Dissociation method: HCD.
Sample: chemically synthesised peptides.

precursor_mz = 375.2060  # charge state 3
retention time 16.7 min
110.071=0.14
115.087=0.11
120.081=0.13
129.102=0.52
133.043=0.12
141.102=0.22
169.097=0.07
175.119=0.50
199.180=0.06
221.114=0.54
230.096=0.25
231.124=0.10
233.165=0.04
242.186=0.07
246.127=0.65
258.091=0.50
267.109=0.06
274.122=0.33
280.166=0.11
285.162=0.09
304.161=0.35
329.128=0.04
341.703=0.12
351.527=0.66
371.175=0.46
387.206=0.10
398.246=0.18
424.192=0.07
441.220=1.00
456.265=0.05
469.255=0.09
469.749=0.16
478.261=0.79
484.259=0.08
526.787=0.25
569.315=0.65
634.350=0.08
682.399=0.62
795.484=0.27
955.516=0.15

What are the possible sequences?
* APC(cam)LLKHER (prob. 99%)

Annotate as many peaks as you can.
441.22	y3
478.26	y7^2
351.53	y8^3
569.32	y4
246.13	internal C(cam)L-CO
682.40	y5
221.11	y3^2
258.09	internal PC(cam)
175.12	y1
371.18	internal PC(cam)L
304.16	y2
274.12	internal C(cam)L
795.48	y6
526.79	y8^2
230.10	internal PC(cam)-CO
141.10	a2
398.25	y6^2
469.75	y7-NH3^2
955.52	y7
110.07	Imm-H
133.04	Imm-C(cam)
341.70	y5^2
387.21	internal C(cam)LL
285.16	y4^2
469.26	y7-H2O^2
484.26	internal PC(cam)LL
242.19	internal LK
169.10	b2
424.19	y3-NH3
267.11	internal HE
329.13	b3